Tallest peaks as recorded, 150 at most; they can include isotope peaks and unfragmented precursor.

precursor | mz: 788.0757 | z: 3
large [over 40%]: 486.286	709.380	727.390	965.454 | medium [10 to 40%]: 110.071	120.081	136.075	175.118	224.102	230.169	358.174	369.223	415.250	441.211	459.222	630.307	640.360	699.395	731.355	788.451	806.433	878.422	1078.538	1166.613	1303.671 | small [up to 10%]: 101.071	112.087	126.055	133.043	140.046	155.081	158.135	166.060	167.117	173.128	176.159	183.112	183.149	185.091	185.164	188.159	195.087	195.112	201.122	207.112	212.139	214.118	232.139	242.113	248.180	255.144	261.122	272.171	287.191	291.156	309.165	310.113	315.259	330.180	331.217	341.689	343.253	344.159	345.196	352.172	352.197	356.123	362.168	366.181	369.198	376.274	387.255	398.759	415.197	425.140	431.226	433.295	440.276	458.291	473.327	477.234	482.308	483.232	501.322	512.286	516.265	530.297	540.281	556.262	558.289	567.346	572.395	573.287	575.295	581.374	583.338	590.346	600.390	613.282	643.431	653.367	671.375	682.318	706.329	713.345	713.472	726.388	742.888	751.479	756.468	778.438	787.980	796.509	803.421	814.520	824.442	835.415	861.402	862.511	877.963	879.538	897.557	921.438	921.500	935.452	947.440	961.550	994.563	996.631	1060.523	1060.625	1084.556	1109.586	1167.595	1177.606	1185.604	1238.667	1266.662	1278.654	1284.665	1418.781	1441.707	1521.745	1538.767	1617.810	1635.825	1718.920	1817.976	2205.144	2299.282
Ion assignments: [(101.071, "imm. Q"), (110.071, "imm. H"), (112.087, "imm. R-NH3"), (120.081, "imm. F"), (136.075, "imm. Y"), (155.081, "int PG"), (167.117, "int PP-CO"), (173.128, "int TV-CO"), (175.118, "y1"), (183.112, "int TV-H2O"), (185.091, "int SP"), (195.087, "int HG"), (195.112, "int PP"), (201.122, "int TV"), (224.102, "int PGS-H2O"), (230.169, "whole tag"), (232.139, "y2"), (242.113, "int PGS"), (261.122, "int PY"), (287.191, "b1"), (344.159, "int PYT-H2O"), (352.172, "y3-NH3"), (358.174, "int PPY"), (362.168, "int PYT"), (366.181, "y7++"), (369.198, "y3"), (387.255, "a2"), (415.250, "b2"), (458.291, "a3"), (459.222, "int PPYT"), (483.232, "y9++"), (486.286, "b3"), (516.265, "y4"), (556.262, "y5-NH3"), (558.289, "int PPYTV"), (573.287, "y5"), (583.338, "b4"), (613.282, "y6-NH3"), (630.307, "y6"), (640.360, "b5"), (671.375, "int PPYTVL"), (699.395, "a6"), (709.380, "b6-H2O"), (713.345, "y7-H2O"), (727.390, "b6"), (731.355, "y7"), (806.433, "b7-H2O"), (824.442, "b7"), (861.402, "y8-NH3"), (878.422, "y8"), (921.500, "b8"), (947.440, "y9-H2O"), (965.454, "y9"), (1060.523, "y10-H2O"), (1078.538, "y10"), (1084.556, "b9"), (1167.595, "b10-H2O"), (1177.606, "y11"), (1185.604, "b10"), (1266.662, "b11-H2O"), (1278.654, "y12"), (1284.665, "b11"), (1441.707, "y13"), (1521.745, "y14-NH3"), (1538.767, "y14"), (1617.810, "y15-H2O"), (1635.825, "y15")]
Top candidate: [TMT6plex]-GQAPGSPPYTVLSFTGGFHGR
Estimated confidence: very strong, 99%
Also possible: none in contention
Modified residues: a TMT 6/10/11-plex tag on the N-terminus | Formula: C105[13C]4H161N28[15N]O30 | Error: -0.7 ppm | Intensity explained: 68% | Bonds covered: 20 of 20 | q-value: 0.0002 | Protein: (S)-3-amino-2-methylpropionate transaminase (NEMVEDRAFT_v1g227385, A7SPT6) | Residues the ladder does not order: none

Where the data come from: Sample from Nematostella vectensis. Sample conditions: material: decellularized mesoglea (extracellular matrix). The proteins underwent trypsin digestion. MS instrument: Q Exactive.